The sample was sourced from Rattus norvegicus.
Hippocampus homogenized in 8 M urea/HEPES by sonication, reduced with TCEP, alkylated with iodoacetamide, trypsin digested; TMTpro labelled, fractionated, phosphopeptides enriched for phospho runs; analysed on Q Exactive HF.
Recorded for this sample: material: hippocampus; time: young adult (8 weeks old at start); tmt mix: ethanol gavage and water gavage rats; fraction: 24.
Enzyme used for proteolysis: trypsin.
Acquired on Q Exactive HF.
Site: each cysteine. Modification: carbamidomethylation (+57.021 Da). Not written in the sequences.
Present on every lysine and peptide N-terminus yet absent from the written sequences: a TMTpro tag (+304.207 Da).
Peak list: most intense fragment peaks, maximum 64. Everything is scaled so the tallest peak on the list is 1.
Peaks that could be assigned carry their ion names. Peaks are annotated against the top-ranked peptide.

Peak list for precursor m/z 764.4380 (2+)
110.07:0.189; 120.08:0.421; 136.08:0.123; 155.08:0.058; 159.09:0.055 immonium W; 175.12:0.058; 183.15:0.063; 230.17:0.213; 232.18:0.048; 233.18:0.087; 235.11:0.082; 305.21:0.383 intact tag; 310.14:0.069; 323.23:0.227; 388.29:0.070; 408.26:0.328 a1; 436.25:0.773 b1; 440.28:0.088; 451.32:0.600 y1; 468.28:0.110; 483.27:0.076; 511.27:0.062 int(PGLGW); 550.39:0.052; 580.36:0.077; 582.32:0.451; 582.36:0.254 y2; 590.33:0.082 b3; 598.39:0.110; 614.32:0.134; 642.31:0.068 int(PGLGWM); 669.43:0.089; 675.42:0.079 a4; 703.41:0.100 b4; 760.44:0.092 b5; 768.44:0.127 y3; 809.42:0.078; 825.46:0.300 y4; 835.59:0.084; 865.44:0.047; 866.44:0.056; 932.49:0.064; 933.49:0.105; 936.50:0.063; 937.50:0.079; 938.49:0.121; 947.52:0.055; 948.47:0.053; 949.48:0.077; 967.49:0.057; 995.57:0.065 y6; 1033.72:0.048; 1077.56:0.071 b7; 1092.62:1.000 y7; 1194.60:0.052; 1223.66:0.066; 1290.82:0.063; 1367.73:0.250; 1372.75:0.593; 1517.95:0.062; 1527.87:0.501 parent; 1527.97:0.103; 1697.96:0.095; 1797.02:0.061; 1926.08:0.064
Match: MPGLGWMK (0.99)
Bond coverage: 7 of 7 | Observed mass: 1526.861 Da